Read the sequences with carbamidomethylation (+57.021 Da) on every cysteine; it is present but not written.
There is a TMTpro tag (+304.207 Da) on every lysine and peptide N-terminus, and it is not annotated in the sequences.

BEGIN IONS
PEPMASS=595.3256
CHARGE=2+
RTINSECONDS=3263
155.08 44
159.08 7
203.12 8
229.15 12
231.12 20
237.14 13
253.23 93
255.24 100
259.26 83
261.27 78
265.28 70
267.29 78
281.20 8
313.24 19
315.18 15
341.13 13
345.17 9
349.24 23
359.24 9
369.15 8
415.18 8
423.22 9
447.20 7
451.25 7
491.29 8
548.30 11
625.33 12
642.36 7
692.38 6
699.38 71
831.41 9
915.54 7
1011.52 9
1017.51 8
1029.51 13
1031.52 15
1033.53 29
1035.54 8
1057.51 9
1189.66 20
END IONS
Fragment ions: {"359.24": "y3", "642.36": "y6", "699.38": "y7", "548.30": "b3", "831.41": "b6", "625.33": "y6-NH3"}
Proposed peptide: ADGPGEALR
Match confidence: about even

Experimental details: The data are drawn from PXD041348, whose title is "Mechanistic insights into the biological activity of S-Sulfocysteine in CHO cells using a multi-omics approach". The sample was obtained from Cricetulus griseus. Sample details: run type: fraction series; strain: CHO-K1 GS; material: cells; extract: tryptic peptides, high pH reversed-phase fraction; fraction: fraction 1. Digestion: trypsin. Spectra from timsTOF Pro.